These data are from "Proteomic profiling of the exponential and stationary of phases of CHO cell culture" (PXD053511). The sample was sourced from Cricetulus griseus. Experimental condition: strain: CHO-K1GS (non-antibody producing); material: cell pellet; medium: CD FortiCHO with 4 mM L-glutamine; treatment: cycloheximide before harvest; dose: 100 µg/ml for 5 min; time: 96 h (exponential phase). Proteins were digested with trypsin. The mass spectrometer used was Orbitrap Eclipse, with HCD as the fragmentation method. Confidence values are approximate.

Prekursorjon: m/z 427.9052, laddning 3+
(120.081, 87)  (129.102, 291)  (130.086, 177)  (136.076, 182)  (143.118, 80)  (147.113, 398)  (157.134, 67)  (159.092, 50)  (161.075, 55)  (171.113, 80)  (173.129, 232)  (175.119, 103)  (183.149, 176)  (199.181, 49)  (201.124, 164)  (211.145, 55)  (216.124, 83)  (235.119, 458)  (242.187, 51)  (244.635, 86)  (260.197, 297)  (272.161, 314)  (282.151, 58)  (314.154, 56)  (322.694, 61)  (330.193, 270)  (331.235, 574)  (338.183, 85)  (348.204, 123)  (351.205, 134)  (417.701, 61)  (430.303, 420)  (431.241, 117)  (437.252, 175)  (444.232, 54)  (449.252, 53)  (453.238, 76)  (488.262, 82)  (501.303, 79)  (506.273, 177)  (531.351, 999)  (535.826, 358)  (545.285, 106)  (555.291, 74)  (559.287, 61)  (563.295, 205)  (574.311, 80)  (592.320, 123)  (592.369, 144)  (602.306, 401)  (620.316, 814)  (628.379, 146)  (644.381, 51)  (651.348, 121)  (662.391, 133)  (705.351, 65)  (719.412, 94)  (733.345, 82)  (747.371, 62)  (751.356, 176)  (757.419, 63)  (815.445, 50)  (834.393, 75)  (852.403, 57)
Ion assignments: [(129.102, "y1-H2O"), (130.086, "y1-NH3"), (143.118, "internal-VA-CO"), (147.113, "y1"), (171.113, "internal-VA"), (173.129, "internal-TV-CO"), (183.149, "internal-PL-CO"), (201.124, "internal-TV"), (211.145, "internal-PL"), (216.124, "b4-H2O^2"), (235.119, "b2"), (242.187, "y2-H2O"), (244.635, "b5-H2O^2"), (260.197, "y2"), (272.161, "internal-LTG"), (282.151, "b6^2"), (322.694, "y6-H2O^2"), (330.193, "b3-H2O"), (331.235, "y3"), (348.204, "b3"), (351.205, "y7-H2O^2"), (417.701, "b9-H2O^2"), (430.303, "y4"), (431.241, "b4-H2O"), (449.252, "b4"), (488.262, "b5-H2O"), (506.273, "b5"), (531.351, "y5"), (545.285, "b6-H2O"), (563.295, "b6"), (592.320, "a7"), (602.306, "b7-H2O"), (620.316, "b7"), (644.381, "y6-H2O"), (662.391, "y6"), (719.412, "y7"), (733.345, "b8-H2O"), (751.356, "b8"), (815.445, "y9-H2O"), (834.393, "b9-H2O"), (852.403, "b9")]
Assignment: HPLTGGGMTVALK, probability 0.99
Formula: C56H96N16O16S; Theoretical neutral mass: 1280.6911 Da; Matched intensity: 79%; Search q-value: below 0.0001; Taxon: Cricetulus griseus; Stretches of unproven order: H1-P2